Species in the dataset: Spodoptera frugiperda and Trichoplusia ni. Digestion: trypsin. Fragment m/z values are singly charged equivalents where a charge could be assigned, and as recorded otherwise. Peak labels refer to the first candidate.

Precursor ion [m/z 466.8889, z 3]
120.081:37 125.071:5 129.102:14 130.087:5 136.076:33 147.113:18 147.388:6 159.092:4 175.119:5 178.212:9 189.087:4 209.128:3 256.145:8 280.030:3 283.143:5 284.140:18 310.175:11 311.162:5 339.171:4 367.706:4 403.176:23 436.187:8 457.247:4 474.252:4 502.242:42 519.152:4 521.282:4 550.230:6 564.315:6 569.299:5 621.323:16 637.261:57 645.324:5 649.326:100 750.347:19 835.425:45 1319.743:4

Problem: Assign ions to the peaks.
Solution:
ion	m/z
y1+	147.11
y3+	436.19
y4+	550.23
y5+	637.26
y6+	750.35
b3+	403.18
b4+	502.24
y1-H2O+	129.10
y1-NH3+	130.09
a4+	474.25
imm. F	120.08

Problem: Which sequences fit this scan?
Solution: MRDVFLSNC[Carbamidomethyl]EK
Confidence: 99%

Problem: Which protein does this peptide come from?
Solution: Exosome complex component RRP45 (LOC118263331, A0A2H1VBU5, Spodoptera frugiperda), residues 1 to 11; it is shared, with other genes numbering 1.